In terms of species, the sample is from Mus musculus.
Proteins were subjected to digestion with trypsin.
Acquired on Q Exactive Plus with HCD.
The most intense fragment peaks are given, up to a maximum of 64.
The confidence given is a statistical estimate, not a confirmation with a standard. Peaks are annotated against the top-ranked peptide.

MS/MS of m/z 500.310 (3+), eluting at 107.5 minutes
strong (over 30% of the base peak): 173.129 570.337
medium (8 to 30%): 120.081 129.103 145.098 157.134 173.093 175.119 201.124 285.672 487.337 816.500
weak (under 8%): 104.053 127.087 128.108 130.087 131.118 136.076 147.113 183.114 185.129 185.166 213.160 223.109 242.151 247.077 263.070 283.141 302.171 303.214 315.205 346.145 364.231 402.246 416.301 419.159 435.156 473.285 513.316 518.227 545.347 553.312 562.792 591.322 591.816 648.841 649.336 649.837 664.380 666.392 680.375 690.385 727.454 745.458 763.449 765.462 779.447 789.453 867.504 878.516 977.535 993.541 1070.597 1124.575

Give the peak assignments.
y1 +R at 175.12, y3 +NI at 402.25, y4 +A at 473.29, y5 +P at 570.34, y5++ at 285.67, b5 at 545.35, b7 +IS at 745.46, b8 +A at 816.50, y5-NH3 at 553.31, y6-NH3 at 666.39, b7-H2O at 727.45, b7-H2O++ at 364.23, internal PAN at 283.14, immonium F at 120.08

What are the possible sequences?
KLVGFISAIPANIR
Chance of being right: 99%
Also possible: none found

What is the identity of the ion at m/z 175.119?
What appears at m/z 175.119 is y1, namely the last residue (R), charge 1+.

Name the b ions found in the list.
b5, b7 and b8.

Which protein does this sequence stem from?
Glycylpeptide N-tetradecanoyltransferase 2 (Nmt2, O70311), residues 254 to 267.